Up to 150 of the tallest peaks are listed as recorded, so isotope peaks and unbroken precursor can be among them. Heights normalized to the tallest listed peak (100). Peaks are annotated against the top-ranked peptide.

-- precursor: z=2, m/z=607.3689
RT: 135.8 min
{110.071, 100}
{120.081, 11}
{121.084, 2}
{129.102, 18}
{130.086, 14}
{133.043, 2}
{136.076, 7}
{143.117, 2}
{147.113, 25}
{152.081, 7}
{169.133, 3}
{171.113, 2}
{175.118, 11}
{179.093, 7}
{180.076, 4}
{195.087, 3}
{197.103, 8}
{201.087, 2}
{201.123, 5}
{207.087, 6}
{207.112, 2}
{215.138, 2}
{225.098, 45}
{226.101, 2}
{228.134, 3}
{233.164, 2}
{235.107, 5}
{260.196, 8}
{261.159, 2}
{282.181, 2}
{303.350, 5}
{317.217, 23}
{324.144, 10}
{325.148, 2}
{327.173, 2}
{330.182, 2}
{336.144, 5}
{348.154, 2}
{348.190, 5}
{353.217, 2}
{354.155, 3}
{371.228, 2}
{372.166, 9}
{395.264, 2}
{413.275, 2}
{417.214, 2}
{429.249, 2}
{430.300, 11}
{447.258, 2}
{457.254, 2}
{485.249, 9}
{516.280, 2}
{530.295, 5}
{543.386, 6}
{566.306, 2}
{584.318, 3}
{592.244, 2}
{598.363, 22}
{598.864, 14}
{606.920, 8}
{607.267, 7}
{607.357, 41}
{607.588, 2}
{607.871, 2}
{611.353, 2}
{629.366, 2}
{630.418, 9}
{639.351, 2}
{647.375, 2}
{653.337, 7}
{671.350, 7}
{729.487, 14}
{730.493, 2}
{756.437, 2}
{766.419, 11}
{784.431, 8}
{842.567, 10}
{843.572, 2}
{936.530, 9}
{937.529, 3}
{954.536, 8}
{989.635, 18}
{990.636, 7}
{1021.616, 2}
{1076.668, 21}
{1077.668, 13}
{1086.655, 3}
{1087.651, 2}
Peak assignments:
110.071 → immonium H
225.098 → b2
147.113 → y1
317.217 → y3
598.363 → parent-H2O^2+
1076.668 → y10
989.635 → y9
129.102 → y1-H2O
130.086 → y1-NH3
598.864 → parent-H2O^2+ 13C
729.487 → y7
1077.668 → y10 13C
120.081 → immonium F
766.419 → b7-H2O
430.300 → y4
842.567 → y8
372.166 → b3
936.530 → b9-H2O
485.249 → b4
630.418 → y6
197.103 → a2
954.536 → b9
784.431 → b7
260.196 → y2
653.337 → b6-H2O
990.636 → y9 13C
671.350 → b6
543.386 → y5
207.087 → b2-H2O
348.190 → SFI internal
235.107 → SF internal
201.123 → SL internal
584.318 → b5
354.155 → b3-H2O
937.529 → b9-H2O 13C
233.164 → FI-CO internal
447.258 → SFIV internal
143.117 → LG-CO internal
457.254 → a4
843.572 → y8 13C
371.228 → SLLG internal
207.112 → SF-CO internal
566.306 → b5-H2O
756.437 → a7
730.493 → y7 13C
171.113 → LG internal
261.159 → FI internal
226.101 → b2 13C
121.084 → immonium F 13C
330.182 → SFI-H2O internal
327.173 → b6-H2O^2+
413.275 → y4-NH3
Best hit: HSFIVSLLGIK
Confidence: confident, 99%
Runners-up: none
Calculated monoisotopic mass: 1212.7230 Da
Intensity explained: 76%

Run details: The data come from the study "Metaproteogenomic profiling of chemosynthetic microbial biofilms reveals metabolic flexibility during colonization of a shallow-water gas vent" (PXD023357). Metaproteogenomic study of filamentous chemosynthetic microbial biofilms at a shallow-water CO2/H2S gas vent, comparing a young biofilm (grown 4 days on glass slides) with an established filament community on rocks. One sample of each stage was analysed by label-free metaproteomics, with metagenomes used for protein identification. Experimental condition: organism: microbial mat metagenome (Epsilon- and Gammaproteobacteria); material: filamentous microbial biofilm; setting: shallow-water marine gas vent, about 3 m depth; extract: total protein, Laemmli buffer and urea, in-gel trypsin digest; method: label-free nanoLC-MS/MS, C18, Q Exactive HF, data-dependent acquisition. enzyme=trypsin.